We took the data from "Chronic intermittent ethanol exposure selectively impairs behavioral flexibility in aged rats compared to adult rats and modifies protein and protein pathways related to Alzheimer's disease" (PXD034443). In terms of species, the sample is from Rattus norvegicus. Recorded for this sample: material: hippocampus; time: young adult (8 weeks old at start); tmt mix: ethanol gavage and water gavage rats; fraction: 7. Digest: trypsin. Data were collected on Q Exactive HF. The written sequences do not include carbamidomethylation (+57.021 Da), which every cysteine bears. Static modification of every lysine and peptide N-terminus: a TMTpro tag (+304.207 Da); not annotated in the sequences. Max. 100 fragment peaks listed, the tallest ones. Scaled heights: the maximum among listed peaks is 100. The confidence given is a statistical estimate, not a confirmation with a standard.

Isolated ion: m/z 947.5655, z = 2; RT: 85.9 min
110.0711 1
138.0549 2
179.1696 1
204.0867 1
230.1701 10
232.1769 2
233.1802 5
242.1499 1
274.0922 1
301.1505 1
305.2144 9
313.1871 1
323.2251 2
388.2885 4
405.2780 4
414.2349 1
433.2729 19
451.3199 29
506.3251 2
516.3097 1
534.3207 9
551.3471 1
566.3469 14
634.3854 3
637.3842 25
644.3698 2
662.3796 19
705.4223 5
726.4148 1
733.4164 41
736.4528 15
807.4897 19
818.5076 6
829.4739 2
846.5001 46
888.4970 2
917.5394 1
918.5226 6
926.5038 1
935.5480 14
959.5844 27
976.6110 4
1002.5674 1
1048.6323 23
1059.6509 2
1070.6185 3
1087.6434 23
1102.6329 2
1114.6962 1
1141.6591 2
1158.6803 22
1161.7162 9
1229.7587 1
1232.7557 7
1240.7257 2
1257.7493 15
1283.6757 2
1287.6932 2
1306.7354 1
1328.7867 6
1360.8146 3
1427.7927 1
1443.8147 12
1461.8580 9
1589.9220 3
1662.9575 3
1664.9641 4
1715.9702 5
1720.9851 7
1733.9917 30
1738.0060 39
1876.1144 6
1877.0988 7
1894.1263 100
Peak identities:
ion	m/z
y1+ +K	451.3199
y2+ +D	566.3469
y3+ +A	637.3842
y4+ +V	736.4528
y5+ +A	807.4897
y6+ +Q	935.5480
y7+ +L	1048.6323
y8+ +I	1161.7162
y9+ +A	1232.7557
y10+ +Q	1360.8146
y11+ +T	1461.8580
b1+ +Q	433.2729
b2+ +T	534.3207
b3+ +Q	662.3796
b4+ +A	733.4164
b5+ +I	846.5001
b6+ +L	959.5844
b7+ +Q	1087.6434
b8+ +A	1158.6803
b9+ +V	1257.7493
b10+ +A	1328.7867
b11+ +D	1443.8147
y6-H2O+	917.5394
y6-NH3+	918.5226
b2-H2O+	516.3097
b3-H2O+	644.3698
b5-NH3+	829.4739
b7-NH3+	1070.6185
b8-NH3+	1141.6591
b9-NH3+	1240.7257
a1+	405.2780
a2+	506.3251
a3+	634.3854
a4+	705.4223
a5+	818.5076
a7+	1059.6509
a9+	1229.7587
precursor+	1894.1263
int(LQ)	242.1499
int(TQA)	301.1505
int(QAI)	313.1871
int(TQAI)	414.2349
tag ion	305.2144
Ranking:
  QTQAILQAVADK (confidence 99%)
Modifications: only the fixed ones
Elemental formula: C71[13C]14H146N18[15N]4O25
Calculated monoisotopic mass: 1893.1181 Da
Mass error: -0.8 ppm
Bonds covered: 11 of 11
Protein's organism: Rattus norvegicus
Order not fixed by the main ion series: none